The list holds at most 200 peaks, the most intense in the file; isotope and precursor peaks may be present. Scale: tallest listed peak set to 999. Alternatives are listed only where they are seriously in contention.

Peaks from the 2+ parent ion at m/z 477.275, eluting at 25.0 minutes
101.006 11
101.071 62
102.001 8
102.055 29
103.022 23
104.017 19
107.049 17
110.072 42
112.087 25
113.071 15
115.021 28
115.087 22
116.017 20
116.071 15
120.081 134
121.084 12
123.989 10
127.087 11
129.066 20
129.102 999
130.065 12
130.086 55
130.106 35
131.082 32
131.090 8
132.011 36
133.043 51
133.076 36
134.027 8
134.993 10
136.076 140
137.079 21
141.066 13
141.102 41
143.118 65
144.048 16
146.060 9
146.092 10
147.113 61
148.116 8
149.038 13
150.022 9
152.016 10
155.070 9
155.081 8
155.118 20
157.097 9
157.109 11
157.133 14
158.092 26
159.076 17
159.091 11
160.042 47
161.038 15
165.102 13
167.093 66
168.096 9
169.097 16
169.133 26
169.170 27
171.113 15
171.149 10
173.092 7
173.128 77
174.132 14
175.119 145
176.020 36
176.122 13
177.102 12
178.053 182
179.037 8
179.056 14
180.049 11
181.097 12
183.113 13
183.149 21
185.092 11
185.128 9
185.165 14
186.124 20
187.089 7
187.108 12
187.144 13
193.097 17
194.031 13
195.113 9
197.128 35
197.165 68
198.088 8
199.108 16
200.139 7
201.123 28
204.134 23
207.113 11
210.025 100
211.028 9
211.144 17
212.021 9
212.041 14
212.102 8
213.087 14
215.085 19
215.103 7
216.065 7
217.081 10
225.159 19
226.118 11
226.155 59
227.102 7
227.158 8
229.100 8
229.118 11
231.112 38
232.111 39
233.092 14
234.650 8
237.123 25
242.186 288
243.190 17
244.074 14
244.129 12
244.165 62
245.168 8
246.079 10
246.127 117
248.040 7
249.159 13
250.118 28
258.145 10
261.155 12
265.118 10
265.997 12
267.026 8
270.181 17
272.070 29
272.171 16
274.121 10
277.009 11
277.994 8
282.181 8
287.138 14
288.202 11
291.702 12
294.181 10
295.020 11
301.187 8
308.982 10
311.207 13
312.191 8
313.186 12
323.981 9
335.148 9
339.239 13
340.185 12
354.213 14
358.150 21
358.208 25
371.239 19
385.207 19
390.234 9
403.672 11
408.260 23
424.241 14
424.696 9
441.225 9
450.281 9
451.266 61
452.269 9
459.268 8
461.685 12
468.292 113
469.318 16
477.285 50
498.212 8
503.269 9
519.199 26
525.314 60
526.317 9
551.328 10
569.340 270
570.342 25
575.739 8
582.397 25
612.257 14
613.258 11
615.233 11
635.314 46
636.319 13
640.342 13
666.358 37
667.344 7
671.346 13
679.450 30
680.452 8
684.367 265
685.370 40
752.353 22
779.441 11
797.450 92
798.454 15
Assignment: [Carbamidomethyl]-VIDTPPVR
Confidence: strong, 90%
Modifications: carbamidomethylation on the N-terminus
Elemental formula: C42H72N12O13
Bond coverage: 6 of 7
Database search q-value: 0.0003
Organism: Macrostomum lignano
Measured neutral mass: 952.535 Da
Peak labels: a1 at 129.10 | a2 at 242.19 | y5 at 569.34 | y6 at 684.37 | y1 at 175.12 | y4 at 468.29 | y7 at 797.45 | y4-NH3 at 451.27 | y6+i at 685.37 | y6-H2O at 666.36 | a1+i at 130.11 | internal PV at 197.13 | internal ID-CO at 201.12 | internal PV-CO at 169.13 | y1-NH3 at 158.09 | R-NH3 immonium at 112.09 | y5+i at 570.34 | y3 at 371.24 | b3 at 385.21 | b2 at 270.18 | a2+i at 243.19 | internal TP at 199.11 | y7+i at 798.45 | internal TP-CO at 171.11 | y3-NH3 at 354.21 | y1+i at 176.12 | internal TP-H2O at 181.10 | internal ID at 229.12 | y1-H2O at 157.11 | internal PPV at 294.18 | y5-H2O at 551.33 | internal DT at 217.08 | internal PP at 195.11 | b1 at 157.10 | y4-H2O at 450.28 | y4-NH3+i at 452.27 | y4²⁺ at 234.65 | y6-NH3 at 667.34

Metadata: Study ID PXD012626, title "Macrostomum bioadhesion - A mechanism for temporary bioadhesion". Material from Macrostomum lignano was analysed. Recorded for this sample: strain: DV1; material: adhesive footprints. Proteolytic enzyme: trypsin. The spectra come from Q Exactive, and fragmentation was by HCD.